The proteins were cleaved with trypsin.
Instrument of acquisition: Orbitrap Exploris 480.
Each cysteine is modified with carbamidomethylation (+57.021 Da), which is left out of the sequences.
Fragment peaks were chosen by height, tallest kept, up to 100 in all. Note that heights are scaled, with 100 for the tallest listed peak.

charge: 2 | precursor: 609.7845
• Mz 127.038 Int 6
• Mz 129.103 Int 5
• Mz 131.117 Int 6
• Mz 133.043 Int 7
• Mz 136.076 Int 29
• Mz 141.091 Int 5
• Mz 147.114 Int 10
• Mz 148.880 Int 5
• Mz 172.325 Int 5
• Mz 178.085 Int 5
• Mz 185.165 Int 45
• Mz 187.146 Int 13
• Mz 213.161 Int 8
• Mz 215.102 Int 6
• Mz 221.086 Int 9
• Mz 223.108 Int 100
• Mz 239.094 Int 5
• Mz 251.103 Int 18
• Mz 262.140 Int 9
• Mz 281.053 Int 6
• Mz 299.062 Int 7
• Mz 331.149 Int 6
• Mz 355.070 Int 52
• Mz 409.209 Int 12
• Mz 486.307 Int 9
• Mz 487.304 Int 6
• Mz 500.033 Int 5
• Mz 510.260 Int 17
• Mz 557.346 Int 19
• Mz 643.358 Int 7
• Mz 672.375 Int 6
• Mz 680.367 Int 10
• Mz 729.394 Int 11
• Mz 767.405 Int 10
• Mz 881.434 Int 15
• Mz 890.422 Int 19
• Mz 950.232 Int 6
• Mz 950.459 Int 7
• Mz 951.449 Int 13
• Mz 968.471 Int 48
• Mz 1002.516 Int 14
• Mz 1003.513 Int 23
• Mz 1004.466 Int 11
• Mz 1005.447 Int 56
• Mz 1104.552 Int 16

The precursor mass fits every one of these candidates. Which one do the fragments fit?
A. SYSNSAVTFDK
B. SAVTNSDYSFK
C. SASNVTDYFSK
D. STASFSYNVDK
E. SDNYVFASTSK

A, sequence SYSNSAVTFDK.

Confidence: 99%
Matched peaks:
147.114 y1
262.140 y2
409.209 y3
510.260 y4
680.367 y6
767.405 y7
881.434 y8
968.471 y9
251.103 b2
129.103 y1-H2O
950.459 y9-H2O
951.449 y9-NH3
223.108 a2
136.076 immonium Y